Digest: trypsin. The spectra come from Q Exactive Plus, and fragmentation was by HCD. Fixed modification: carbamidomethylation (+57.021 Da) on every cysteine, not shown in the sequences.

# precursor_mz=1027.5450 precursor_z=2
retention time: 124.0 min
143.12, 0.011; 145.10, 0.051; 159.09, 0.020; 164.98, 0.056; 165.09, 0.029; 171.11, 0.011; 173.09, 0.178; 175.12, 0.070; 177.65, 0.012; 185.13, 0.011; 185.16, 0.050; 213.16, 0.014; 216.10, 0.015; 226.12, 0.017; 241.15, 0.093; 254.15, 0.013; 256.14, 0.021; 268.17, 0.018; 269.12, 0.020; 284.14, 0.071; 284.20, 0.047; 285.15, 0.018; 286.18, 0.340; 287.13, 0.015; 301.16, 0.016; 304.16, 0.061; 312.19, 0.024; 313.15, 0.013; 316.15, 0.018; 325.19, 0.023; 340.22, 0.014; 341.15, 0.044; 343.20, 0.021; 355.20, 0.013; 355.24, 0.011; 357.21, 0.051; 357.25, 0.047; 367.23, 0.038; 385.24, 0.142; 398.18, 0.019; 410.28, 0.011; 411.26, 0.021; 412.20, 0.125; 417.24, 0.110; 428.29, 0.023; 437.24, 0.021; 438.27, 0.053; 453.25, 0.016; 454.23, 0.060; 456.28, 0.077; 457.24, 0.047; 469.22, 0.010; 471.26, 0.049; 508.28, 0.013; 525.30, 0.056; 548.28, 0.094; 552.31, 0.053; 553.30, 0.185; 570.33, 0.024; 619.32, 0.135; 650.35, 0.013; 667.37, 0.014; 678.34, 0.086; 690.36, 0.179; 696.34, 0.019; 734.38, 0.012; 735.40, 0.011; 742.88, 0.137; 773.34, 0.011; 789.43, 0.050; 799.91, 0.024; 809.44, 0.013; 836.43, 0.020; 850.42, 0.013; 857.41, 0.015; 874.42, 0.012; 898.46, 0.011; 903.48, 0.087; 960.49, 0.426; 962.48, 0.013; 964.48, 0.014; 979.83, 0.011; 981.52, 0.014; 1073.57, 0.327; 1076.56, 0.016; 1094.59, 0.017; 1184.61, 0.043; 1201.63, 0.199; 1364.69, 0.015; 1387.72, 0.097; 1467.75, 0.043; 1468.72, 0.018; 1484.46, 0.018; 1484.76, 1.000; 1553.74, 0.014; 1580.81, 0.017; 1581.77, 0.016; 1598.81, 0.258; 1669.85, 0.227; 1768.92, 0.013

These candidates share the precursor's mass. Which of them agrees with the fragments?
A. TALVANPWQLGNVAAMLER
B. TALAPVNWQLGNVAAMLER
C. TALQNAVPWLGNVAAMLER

Choice A, TALVANPWQLGNVAAMLER. Matching the b and y ions to the spectrum gives 26 for A, 19 for B and 15 for C.

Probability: 0.99
Explained peaks: internal-VA-CO = 143.12, a2 = 145.10, Imm-W = 159.09, internal-VA = 171.11, b2 = 173.09, y1 = 175.12, internal-AL = 185.13, internal-LV-CO = 185.16, internal-LV = 213.16, internal-PW-CO = 256.14, b3-H2O = 268.17, internal-PW = 284.14, internal-ALV = 284.20, internal-VAN = 285.15, b3 = 286.18, y2-NH3 = 287.13, y2 = 304.16, a4 = 357.25, b4-H2O = 367.23, b4 = 385.24, internal-NPW = 398.18, internal-PWQ = 412.20, y3 = 417.24, a5 = 428.29, b5-H2O = 438.27, b5 = 456.28, internal-ANPW = 469.22, y4 = 548.28, b6-H2O = 552.31, b6-NH3 = 553.30, b6 = 570.33, y5 = 619.32, b7-NH3 = 650.35, b7 = 667.37, y6 = 690.36, internal-PWQLGN = 696.34, y13-NH3(2+) = 734.38, y13(2+) = 742.88, y7 = 789.43, y14(2+) = 799.91, b8-NH3 = 836.43, y8 = 903.48, y9 = 960.49, b9-NH3 = 964.48, b9 = 981.52, y10 = 1073.57, b10 = 1094.59, y11-NH3 = 1184.61, y11 = 1201.63, y12 = 1387.72, y13-NH3 = 1467.75, y13 = 1484.76, y14-H2O = 1580.81, y14-NH3 = 1581.77, y14 = 1598.81, y15 = 1669.85, y16 = 1768.92